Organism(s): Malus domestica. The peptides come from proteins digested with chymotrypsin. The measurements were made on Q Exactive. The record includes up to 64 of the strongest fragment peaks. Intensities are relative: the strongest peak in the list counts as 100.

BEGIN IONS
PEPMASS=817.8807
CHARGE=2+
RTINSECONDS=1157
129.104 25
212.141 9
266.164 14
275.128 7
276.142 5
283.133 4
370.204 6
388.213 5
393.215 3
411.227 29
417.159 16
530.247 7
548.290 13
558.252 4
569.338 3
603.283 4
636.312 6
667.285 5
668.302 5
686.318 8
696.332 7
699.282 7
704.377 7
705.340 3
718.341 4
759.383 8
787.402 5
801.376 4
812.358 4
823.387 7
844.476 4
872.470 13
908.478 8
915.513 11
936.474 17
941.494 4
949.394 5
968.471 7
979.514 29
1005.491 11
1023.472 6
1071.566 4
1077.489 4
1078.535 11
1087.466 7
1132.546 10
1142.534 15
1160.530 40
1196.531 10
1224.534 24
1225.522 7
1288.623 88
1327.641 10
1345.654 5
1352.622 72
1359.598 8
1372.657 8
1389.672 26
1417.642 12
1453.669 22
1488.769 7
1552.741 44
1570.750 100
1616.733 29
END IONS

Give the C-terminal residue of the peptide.
Tyrosine [Y].

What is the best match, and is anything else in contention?
KM[Oxidation]FEDRLC[Trioxidation]HKTY (fairly high, 90%)

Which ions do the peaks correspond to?
b2-CH4SO 212.141
b2 276.142
y2 283.133
y3-H2O 393.215
y3 411.227
int. C[Trioxidation]HK 417.159
int. LC[Trioxidation]HK 530.247
y4 548.290
int. RLC[Trioxidation]H 558.252
b5-CH4SO 603.283
b5 667.285
b10-NH3(2+) 668.302
y5 699.282
b11-H2O(2+) 718.341
b6-CH4SO 759.383
y6 812.358
b6 823.387
b7-CH4SO 872.470
a7 908.478
b7 936.474
y7 968.471
b8-CH4SO 1023.472
b8 1087.466
b9-CH4SO 1160.530
a9 1196.531
b9 1224.534
b10-CH4SO 1288.623
b10 1352.622
y10 1359.598
b11-CH4SO 1389.672
b11 1453.669

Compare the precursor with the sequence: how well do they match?
The m/z calculates to 817.8687, so the error is +14.7 ppm.

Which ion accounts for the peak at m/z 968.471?
The ion observed at m/z 968.471 is y7. It represents the last 7 residues (RLCHKTY), charge 1+.